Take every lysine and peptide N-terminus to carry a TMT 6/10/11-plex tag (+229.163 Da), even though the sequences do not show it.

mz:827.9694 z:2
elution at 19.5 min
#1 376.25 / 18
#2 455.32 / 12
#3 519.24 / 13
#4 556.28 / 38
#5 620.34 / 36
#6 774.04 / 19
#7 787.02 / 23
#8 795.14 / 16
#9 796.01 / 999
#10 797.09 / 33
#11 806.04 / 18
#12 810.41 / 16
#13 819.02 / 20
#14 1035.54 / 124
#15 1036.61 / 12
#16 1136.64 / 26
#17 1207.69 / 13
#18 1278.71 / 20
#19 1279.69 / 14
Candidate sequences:
- M(ox)AATPGAATYVK	0.99
Formula: C68[13C]8H125N15[15N]2O21S | Monoisotopic mass: 1653.9166 Da | Error: +4.6 ppm | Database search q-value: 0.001 | Protein match: BRCA2-interacting transcriptional repressor EMSY (EMSY, Q7Z589) | Organism: Homo sapiens | Stretches of unproven order: P5-A7, A8-V11
Peak annotations:
- 1035.54: y8
- 1136.64: y9
- 1278.71: y11
- 376.25: y1
- 810.41: y5
- 519.24: b3
- 1036.61: y8 isotope

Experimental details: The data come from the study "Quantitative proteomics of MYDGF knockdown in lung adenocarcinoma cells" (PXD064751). Source species: Homo sapiens. Protease for the digest: trypsin. Instrument: Orbitrap Fusion Lumos, CID. Fragments were measured at unit resolution, so match them within 0.5 m/z.